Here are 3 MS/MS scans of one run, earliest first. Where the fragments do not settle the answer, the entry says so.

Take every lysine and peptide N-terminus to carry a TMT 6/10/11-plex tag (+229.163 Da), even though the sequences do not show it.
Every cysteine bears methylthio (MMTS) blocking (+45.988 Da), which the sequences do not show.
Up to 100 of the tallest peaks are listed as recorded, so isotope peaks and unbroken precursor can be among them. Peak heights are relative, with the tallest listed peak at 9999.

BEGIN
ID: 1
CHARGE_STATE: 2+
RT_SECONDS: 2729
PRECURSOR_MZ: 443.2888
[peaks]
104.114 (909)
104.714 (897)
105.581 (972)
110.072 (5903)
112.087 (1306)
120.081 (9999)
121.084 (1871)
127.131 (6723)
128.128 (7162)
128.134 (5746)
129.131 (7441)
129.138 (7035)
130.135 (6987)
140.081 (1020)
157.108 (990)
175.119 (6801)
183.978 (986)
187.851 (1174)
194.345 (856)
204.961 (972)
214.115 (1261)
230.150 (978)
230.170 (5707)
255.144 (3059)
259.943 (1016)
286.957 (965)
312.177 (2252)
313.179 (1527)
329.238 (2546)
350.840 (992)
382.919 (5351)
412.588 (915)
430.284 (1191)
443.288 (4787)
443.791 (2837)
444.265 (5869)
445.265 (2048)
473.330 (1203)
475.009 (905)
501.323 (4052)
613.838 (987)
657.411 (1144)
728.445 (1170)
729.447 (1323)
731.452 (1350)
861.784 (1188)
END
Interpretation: unidentified
Observed mass: 884.563 Da

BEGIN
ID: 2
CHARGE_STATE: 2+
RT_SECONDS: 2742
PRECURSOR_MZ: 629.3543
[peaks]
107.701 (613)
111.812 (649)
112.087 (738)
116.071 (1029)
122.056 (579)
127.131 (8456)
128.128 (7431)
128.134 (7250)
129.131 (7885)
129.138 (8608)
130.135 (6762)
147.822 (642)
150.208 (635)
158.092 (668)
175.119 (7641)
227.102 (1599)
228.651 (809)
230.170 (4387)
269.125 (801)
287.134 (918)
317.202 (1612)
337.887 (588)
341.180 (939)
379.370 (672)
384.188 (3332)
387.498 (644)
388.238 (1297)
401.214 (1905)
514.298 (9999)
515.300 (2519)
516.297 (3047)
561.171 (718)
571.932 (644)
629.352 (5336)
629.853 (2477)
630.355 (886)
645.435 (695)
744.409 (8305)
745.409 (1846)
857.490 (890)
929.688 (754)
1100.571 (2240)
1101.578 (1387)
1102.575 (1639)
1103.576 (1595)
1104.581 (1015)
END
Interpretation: SAQLDLPER, highly likely, 95%
Formula: C51[13C]4H93N14[15N]O18 | Share of listed intensity explained: 85% | Bonds covered: 6 of 8 | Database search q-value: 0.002 | Species: Oryctolagus cuniculus | Observed mass: 1256.694 Da
Peaks accounted for: 175.119 -> y1, 401.214 -> y3, 514.298 -> y4, 317.202 -> b1, 388.238 -> b2, 516.297 -> b3, 744.409 -> b5, 857.490 -> b6, 158.092 -> y1-17, 287.134 -> y2-17, 384.188 -> y3-17, 629.352 -> precursor^2+, 227.102 -> internal-PE, 112.087 -> immonium R-17, 230.170 -> cleaved tag, 127.131 -> tag reporter, 128.128 -> tag reporter, 128.134 -> tag reporter, 129.131 -> tag reporter, 129.138 -> tag reporter, 130.135 -> tag reporter, 515.300 -> y4 iso1, 629.853 -> precursor^2+ iso1, 630.355 -> precursor^2+ iso2, 745.409 -> b5 iso1

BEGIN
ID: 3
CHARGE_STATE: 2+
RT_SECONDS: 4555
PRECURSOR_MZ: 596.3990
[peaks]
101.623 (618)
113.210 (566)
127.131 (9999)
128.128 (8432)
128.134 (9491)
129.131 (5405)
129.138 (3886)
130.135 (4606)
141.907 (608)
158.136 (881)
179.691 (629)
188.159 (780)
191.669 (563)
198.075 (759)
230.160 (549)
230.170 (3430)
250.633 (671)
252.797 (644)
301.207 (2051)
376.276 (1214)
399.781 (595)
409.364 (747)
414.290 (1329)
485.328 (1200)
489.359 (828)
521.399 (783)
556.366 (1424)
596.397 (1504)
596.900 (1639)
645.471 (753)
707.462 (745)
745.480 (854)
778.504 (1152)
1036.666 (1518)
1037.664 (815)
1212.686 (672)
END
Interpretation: ALAAFLK, highly likely, 90%
Formula: C52[13C]8H100N10[15N]2O12 | Share of listed intensity explained: 81% | Bonds covered: 6 of 6 | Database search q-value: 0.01 | Observed mass: 1190.783 Da
Peaks accounted for: 376.276 -> y1, 489.359 -> y2, 707.462 -> y4, 778.504 -> y5, 301.207 -> b1, 414.290 -> b2, 485.328 -> b3, 556.366 -> b4, 596.397 -> precursor^2+, 230.170 -> cleaved tag, 127.131 -> tag reporter, 128.128 -> tag reporter, 128.134 -> tag reporter, 129.131 -> tag reporter, 129.138 -> tag reporter, 130.135 -> tag reporter, 596.900 -> precursor^2+ iso1

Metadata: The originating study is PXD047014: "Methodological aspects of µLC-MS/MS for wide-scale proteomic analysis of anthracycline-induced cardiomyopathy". Sample source (organism): Oryctolagus cuniculus. LV myocardium lysed in SDC/urea, TCEP/MMTS, acetone precipitation, Lys-C/trypsin digestion, TMT 10-plex labelling and pooling, high-pH reversed-phase fractionation, microflow (HALO C18, 1 mm) or nanoflow LC on Q Exactive Plus, positive mode MS2. Recorded for this sample: strain: New Zealand White; material: left ventricular myocardium; tmt channels: daunorubicin-treated and saline control, 3 animals each. Digest: trypsin. The peptide ions were fragmented by HCD.